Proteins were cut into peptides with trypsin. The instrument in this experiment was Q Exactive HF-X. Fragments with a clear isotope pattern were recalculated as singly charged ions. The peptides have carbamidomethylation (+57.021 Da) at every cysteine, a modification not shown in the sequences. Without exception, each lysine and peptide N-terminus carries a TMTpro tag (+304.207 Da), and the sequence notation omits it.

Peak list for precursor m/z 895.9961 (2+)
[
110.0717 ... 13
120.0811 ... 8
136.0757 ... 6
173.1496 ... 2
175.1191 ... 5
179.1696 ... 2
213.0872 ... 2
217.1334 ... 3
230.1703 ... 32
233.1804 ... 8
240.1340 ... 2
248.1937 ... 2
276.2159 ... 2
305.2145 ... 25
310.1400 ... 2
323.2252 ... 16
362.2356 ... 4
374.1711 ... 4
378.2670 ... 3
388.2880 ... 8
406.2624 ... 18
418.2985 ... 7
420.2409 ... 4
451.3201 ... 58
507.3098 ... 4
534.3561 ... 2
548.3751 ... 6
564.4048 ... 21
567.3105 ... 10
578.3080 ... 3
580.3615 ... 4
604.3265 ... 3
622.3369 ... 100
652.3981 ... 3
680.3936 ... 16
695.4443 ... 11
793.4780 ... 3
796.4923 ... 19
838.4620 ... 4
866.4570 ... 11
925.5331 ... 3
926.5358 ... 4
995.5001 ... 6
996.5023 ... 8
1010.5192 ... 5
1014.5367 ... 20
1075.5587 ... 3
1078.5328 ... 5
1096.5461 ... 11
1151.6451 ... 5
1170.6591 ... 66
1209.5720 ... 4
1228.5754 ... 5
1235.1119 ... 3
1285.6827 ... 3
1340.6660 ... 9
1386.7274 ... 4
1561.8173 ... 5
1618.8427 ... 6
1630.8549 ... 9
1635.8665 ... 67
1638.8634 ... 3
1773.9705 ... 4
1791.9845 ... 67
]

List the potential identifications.
1. TTDPFETMLK, 0.99

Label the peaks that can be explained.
[(120.0811, "imm(F)"), (305.2145, "cleaved tag"), (374.1711, "int(PFE)"), (378.2670, "a1"), (406.2624, "b1"), (451.3201, "y1"), (507.3098, "b2"), (564.4048, "y2"), (604.3265, "b3-H2O"), (622.3369, "b3"), (695.4443, "y3"), (796.4923, "y4"), (838.4620, "a5"), (866.4570, "b5"), (925.5331, "y5"), (995.5001, "b6"), (1078.5328, "b7-H2O"), (1096.5461, "b7"), (1151.6451, "y7-H2O"), (1209.5720, "b8-H2O"), (1340.6660, "b9")]

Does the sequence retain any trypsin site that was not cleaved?
It has none.

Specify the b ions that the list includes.
b1, b2, b3, b5, b6, b7 and b9.

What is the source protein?
Cytochrome P450 20A1 (LOC103061083, A0A9F3QVR0), residues 92 to 101.

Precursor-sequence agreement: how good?
The error is -0.3 ppm, given a calculated m/z of 895.9963.